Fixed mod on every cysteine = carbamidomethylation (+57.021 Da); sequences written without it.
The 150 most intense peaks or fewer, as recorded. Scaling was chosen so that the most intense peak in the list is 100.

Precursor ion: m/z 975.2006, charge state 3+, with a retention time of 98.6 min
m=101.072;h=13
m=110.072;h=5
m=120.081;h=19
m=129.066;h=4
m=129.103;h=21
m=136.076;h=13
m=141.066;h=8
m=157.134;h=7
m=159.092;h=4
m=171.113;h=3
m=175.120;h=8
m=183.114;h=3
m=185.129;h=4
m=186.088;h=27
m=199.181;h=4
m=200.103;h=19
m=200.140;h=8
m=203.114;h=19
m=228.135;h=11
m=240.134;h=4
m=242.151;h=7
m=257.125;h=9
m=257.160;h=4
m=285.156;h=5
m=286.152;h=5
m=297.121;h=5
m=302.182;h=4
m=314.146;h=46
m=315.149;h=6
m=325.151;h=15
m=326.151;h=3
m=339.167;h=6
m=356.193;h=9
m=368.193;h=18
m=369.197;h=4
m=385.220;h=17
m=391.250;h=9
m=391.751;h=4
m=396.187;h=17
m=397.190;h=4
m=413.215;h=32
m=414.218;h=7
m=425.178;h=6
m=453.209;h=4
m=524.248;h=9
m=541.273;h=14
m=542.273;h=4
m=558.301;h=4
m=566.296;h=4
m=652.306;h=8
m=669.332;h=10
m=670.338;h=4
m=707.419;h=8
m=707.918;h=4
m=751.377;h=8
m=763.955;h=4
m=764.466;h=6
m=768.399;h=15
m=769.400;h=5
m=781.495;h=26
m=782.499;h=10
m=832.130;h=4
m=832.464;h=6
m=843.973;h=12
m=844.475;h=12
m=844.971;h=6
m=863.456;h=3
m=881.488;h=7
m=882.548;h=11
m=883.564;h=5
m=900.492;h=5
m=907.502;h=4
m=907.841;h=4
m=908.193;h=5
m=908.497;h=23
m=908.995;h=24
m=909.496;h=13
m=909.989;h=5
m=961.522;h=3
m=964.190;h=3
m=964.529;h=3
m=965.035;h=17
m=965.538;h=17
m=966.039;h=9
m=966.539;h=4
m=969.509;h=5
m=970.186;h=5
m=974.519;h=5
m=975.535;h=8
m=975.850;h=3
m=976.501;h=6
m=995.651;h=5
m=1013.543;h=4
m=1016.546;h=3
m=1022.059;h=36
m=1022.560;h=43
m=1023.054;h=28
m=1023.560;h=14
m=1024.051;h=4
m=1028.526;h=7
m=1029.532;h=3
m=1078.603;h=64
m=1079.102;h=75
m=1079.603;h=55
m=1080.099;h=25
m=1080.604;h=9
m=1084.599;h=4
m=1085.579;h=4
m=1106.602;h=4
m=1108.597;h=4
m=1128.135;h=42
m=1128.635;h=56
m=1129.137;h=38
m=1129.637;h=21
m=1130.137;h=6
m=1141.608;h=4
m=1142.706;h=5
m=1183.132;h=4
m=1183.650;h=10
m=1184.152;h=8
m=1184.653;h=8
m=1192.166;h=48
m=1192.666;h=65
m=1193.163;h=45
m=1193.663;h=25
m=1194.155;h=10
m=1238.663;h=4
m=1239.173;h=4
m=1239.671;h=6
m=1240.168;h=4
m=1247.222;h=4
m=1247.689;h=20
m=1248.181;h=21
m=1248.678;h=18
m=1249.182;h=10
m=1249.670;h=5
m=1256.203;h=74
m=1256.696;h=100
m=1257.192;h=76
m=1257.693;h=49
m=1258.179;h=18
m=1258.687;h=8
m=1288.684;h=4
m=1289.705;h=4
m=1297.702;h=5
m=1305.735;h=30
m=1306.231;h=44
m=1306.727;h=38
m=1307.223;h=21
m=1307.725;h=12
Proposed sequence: GGAQVQQVLNIECLRDFLTPPLLSVR (very high)
Calculated mass: 2922.5749 Da
Precursor mass error: +1.7 ppm
Precursor neutral mass: 2922.580 Da
Peak labels:
- immonium Q, 101.072
- immonium F, 120.081
- internal-GA, 129.066
- y(1), 175.120
- b(3), 186.088
- internal-AQ, 200.103
- internal-QV-CO, 200.140
- internal-QV, 228.135
- internal-QQ, 257.125
- y(2)-NH3, 257.160
- a(4), 286.152
- b(4)-NH3, 297.121
- b(4), 314.146
- b(4) 13C, 315.149
- internal-QVQ, 356.193
- a(5), 385.220
- y(7)++, 391.250
- y(7)++ 13C, 391.751
- b(5)-NH3, 396.187
- b(5)-NH3 13C, 397.190
- b(5), 413.215
- b(5) 13C, 414.218
- b(6)-NH3, 524.248
- b(6), 541.273
- b(6) 13C, 542.273
- b(7)-NH3, 652.306
- b(7), 669.332
- b(7) 13C, 670.338
- y(12)++, 707.419
- y(12)++ 13C, 707.918
- b(8)-NH3, 751.377
- y(13)++, 763.955
- y(7)-NH3, 764.466
- b(8), 768.399
- b(8) 13C, 769.400
- y(7), 781.495
- y(7) 13C, 782.499
- y(14)++, 843.973
- y(14)++ 13C, 844.475
- y(14)++ 13C2, 844.971
- b(9), 881.488
- y(8), 882.548
- y(15)++, 908.497
- y(15)++ 13C, 908.995
- y(15)++ 13C2, 909.496
- y(16)++, 965.035
- y(16)++ 13C, 965.538
- y(16)++ 13C2, 966.039
- y(16)++ 13C3, 966.539
- y(17)-NH3++, 1013.543
- y(17)++, 1022.059
- y(17)++ 13C, 1022.560
- y(17)++ 13C2, 1023.054
- y(17)++ 13C3, 1023.560
- y(18)++, 1078.603
- y(18)++ 13C, 1079.102
- y(18)++ 13C2, 1079.603
- y(18)++ 13C3, 1080.099
- y(19)++, 1128.135
- y(19)++ 13C, 1128.635
- y(19)++ 13C2, 1129.137
- y(19)++ 13C3, 1129.637
- y(10), 1142.706
- y(20)-NH3++, 1183.650
- y(20)-NH3++ 13C, 1184.152
- y(20)-NH3++ 13C2, 1184.653
- y(20)++, 1192.166
- y(20)++ 13C, 1192.666
- y(20)++ 13C2, 1193.163
- y(20)++ 13C3, 1193.663
- y(21)-NH3++, 1247.689
- y(21)-NH3++ 13C, 1248.181
- y(21)-NH3++ 13C2, 1248.678
- y(21)-NH3++ 13C3, 1249.182
- y(21)++, 1256.203
- y(21)++ 13C, 1256.696
- y(21)++ 13C2, 1257.192
- y(21)++ 13C3, 1257.693
- y(22)++, 1305.735
- y(22)++ 13C, 1306.231
- y(22)++ 13C2, 1306.727
- y(22)++ 13C3, 1307.223

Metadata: The sample was prepared from Homo sapiens. Sample details: extract: K-GG peptide immunoprecipitation. Fragmentation used: HCD.